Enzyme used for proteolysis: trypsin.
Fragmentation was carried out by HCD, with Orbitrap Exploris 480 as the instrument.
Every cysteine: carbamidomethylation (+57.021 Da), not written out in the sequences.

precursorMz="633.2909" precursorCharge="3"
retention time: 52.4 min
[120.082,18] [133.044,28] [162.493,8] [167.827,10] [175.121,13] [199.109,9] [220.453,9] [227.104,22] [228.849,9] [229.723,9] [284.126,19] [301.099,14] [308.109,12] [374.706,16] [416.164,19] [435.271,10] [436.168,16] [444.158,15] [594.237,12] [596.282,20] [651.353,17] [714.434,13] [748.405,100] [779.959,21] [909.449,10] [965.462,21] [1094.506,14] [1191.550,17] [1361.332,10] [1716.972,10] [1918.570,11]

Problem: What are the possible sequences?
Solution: ASCFQIPEGCPSEIFR - secure

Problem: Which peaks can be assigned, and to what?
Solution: 748.41 = y6; 133.04 = imm C(cam); 227.10 = internal PE; 965.46 = y8; 596.28 = y10 2+; 284.13 = internal PEG; 120.08 = imm F; 651.35 = y5; 1191.55 = y10; 436.17 = internal CFQ; 374.71 = y6 2+; 444.16 = internal PEGC; 1094.51 = y9; 301.10 = b3-H2O; 175.12 = y1; 594.24 = b5; 308.11 = internal CF; 435.27 = y3; 199.11 = internal PE-CO

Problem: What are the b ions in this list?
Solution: b5.

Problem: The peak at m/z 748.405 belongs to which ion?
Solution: The signal at m/z 748.405 corresponds to y6, namely the last 6 residues (PSEIFR), charge 1+.

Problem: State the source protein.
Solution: non-specific protein-tyrosine kinase (LOC113495033, A0A7E5VM51), residues 1064 to 1079.

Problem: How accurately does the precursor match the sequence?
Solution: Against the calculated m/z of 633.2906, the error is +0.5 ppm.